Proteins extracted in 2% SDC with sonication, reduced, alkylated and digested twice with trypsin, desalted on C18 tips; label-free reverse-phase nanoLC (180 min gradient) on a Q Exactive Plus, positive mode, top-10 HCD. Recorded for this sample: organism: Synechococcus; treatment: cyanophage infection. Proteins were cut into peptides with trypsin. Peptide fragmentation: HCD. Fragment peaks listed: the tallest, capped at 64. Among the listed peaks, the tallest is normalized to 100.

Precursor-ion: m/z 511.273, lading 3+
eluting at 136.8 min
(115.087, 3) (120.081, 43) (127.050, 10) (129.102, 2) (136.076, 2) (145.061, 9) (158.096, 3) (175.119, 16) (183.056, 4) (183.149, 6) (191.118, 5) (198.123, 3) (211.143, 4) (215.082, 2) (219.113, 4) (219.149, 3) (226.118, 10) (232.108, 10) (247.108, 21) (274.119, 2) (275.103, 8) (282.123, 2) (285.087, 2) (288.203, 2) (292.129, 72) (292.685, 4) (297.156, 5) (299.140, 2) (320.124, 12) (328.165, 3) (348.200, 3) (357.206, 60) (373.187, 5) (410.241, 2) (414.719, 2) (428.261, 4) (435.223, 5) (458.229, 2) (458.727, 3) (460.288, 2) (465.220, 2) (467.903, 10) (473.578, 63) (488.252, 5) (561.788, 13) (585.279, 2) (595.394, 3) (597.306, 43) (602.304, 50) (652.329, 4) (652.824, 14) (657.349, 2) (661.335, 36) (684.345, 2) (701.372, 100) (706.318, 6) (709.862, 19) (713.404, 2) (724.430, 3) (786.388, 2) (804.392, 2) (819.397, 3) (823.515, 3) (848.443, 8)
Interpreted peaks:
175.119  y1 +R
428.261  y4 +PVG
292.685  y5²⁺ +R
713.404  y6 +E
357.206  y6²⁺
414.719  y7²⁺ +D
488.252  y8²⁺ +F
561.788  y9²⁺ +F
597.306  y10²⁺ +A
661.335  y11²⁺ +Q
709.862  y12²⁺ +P
473.578  y12³⁺
211.143  b2 +LP
410.241  b4 +QA
819.397  b7 +FFD
348.200  y6-H2O²⁺
652.329  y11-H2O²⁺
652.824  y11-NH3²⁺
183.149  a2
297.156  internal PQA
706.318  internal PQAFFD
120.081  F immonium
Best match: LPQAFFDERPVGR
Chance of being right: 0.99
PTMs: none | Chemical formula: C70H106N20O19 | Theoretical neutral mass: 1530.7943 Da | Precursor neutral mass: 1530.797 Da | Order not fixed by the main ion series: P10-G12